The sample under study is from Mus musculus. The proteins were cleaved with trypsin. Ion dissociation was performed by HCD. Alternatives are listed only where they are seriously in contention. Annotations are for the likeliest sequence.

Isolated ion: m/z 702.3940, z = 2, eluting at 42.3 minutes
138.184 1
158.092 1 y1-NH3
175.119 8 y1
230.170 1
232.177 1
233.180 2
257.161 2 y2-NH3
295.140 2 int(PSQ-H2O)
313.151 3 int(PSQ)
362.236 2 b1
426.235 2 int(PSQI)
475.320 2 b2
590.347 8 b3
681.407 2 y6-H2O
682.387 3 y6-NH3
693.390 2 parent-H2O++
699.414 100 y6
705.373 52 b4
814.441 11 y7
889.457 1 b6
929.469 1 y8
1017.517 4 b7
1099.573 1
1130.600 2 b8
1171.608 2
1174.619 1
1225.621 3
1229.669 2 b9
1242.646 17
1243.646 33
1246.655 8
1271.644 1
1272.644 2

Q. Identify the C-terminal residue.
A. Residue: arginine (R).

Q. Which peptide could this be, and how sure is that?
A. [+304.2071]-GLDDPSQIVR, near certain

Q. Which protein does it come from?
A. Importin-4 (Ipo4, Q8VI75), residues 402 to 411.

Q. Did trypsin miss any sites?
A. No site was missed.

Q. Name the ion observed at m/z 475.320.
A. Peak at m/z 475.320, assigned b2: the first 2 residues (GL), charge 1+.